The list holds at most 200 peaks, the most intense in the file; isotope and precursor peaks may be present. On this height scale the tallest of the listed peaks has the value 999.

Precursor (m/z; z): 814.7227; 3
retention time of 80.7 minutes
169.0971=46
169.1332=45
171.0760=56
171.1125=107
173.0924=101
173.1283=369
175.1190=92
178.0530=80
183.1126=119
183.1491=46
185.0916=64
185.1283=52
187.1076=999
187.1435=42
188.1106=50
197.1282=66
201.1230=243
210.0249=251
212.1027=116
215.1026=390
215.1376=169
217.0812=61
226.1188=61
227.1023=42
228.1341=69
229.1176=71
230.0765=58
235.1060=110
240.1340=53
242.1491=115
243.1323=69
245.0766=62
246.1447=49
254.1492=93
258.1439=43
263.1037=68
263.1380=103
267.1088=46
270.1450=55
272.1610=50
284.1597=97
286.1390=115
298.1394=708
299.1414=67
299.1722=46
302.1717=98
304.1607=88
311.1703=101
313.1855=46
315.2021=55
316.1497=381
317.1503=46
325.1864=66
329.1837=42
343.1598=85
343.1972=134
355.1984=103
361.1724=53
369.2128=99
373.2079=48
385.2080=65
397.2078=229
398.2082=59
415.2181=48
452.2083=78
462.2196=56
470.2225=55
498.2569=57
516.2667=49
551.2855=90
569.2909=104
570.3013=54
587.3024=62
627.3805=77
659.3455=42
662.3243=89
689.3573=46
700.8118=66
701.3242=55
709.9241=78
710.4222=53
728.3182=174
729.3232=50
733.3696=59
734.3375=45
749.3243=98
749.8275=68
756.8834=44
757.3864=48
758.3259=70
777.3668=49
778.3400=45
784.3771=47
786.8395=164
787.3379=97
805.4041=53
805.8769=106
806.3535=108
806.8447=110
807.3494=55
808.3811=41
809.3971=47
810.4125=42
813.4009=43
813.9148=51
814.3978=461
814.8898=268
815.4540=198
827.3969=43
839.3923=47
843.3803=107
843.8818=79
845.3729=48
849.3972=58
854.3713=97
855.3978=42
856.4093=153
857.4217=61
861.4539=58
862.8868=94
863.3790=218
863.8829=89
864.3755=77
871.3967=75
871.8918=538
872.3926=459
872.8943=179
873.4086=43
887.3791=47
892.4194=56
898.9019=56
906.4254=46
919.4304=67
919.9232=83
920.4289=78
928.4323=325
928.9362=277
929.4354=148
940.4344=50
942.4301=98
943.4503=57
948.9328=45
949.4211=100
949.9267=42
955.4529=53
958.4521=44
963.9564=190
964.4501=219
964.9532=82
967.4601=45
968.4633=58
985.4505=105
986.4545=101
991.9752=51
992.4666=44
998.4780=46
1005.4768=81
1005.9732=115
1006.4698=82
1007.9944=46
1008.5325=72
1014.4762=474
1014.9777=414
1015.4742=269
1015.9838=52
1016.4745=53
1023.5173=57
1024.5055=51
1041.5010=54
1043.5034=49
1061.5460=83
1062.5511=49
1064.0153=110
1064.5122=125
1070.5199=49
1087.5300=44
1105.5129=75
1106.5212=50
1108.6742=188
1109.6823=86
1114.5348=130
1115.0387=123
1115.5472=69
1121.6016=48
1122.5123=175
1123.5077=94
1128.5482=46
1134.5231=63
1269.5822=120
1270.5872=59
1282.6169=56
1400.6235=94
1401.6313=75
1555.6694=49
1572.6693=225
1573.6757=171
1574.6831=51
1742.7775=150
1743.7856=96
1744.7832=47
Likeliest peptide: DVTVTAIGIGDMFHEKHESENL (very strong)
Elemental formula: C105H164N28O37S | Calculated monoisotopic mass: 2441.1533 Da | Precursor error: -2.9 ppm | Matched intensity: 63% | Protein match: Collagen alpha-2(VI) chain (COL6A2, P12110) | Measured neutral mass: 2441.146 Da
Ion assignments: {"171.1125": "int(IG)", "173.0924": "int(TA)", "173.1283": "int(VT-CO)", "183.1126": "int(VT-H2O)", "185.1283": "int(AI)", "187.1076": "a2", "188.1106": "a2 isotope", "201.1230": "int(VT)", "215.1026": "b2", "217.0812": "int(ES)", "228.1341": "y2-H2O", "229.1176": "y2-NH3", "240.1340": "int(EK-H2O)", "242.1491": "int(AIG)", "246.1447": "y2", "254.1492": "int(VTA-H2O)", "258.1439": "int(EK)", "267.1088": "int(HE)", "272.1610": "int(VTA)", "284.1597": "int(TVT-H2O)", "286.1390": "int(IGD)", "298.1394": "b3-H2O", "299.1414": "b3-H2O isotope", "302.1717": "int(TVT)", "316.1497": "b3", "317.1503": "b3 isotope", "343.1598": "int(GIGD)", "343.1972": "int(TAIG)", "373.2079": "int(TVTA)", "397.2078": "b4-H2O", "398.2082": "b4-H2O isotope", "415.2181": "b4", "462.2196": "y4", "498.2569": "b5-H2O", "516.2667": "b5", "569.2909": "b6-H2O", "587.3024": "b6", "700.8118": "y11²⁺", "728.3182": "y6", "729.3232": "y6 isotope", "749.3243": "y12-H2O²⁺", "749.8275": "y12-H2O²⁺ isotope", "758.3259": "y12²⁺", "786.8395": "y13²⁺", "787.3379": "y13²⁺ isotope", "839.3923": "y7-NH3", "843.3803": "y14²⁺", "843.8818": "y14²⁺ isotope", "856.4093": "y7", "862.8868": "y15-H2O²⁺", "863.3790": "y15-NH3²⁺", "863.8829": "y15-NH3²⁺ isotope", "871.8918": "y15²⁺", "872.3926": "y15²⁺ isotope", "872.8943": "y15²⁺ 2nd isotope", "919.4304": "y16-H2O²⁺", "919.9232": "y16-NH3²⁺", "920.4289": "y16-NH3²⁺ isotope", "928.4323": "y16²⁺", "928.9362": "y16²⁺ isotope", "929.4354": "y16²⁺ 2nd isotope", "963.9564": "y17²⁺", "964.4501": "y17²⁺ isotope", "964.9532": "y17²⁺ 2nd isotope", "985.4505": "y8", "986.4545": "y8 isotope", "1005.4768": "y18-H2O²⁺", "1005.9732": "y18-NH3²⁺", "1006.4698": "y18-NH3²⁺ isotope", "1014.4762": "y18²⁺", "1014.9777": "y18²⁺ isotope", "1015.4742": "y18²⁺ 2nd isotope", "1015.9838": "y18²⁺ 3rd isotope", "1064.0153": "y19²⁺", "1064.5122": "y19²⁺ isotope", "1114.5348": "y20²⁺", "1115.0387": "y20²⁺ isotope", "1115.5472": "y20²⁺ 2nd isotope", "1122.5123": "y9", "1123.5077": "y9 isotope", "1269.5822": "y10", "1270.5872": "y10 isotope", "1400.6235": "y11", "1401.6313": "y11 isotope", "1572.6693": "y13", "1573.6757": "y13 isotope", "1574.6831": "y13 2nd isotope", "1742.7775": "y15", "1743.7856": "y15 isotope", "1744.7832": "y15 2nd isotope"}

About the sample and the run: Sample source (organism): Homo sapiens. Recorded for this sample: material: lung tissue; clinical group: adjacent non-malignant lung tissue; method: nanoLC-MS/MS, Q Exactive Plus, data-dependent, label-free. Which fragmentation method? HCD.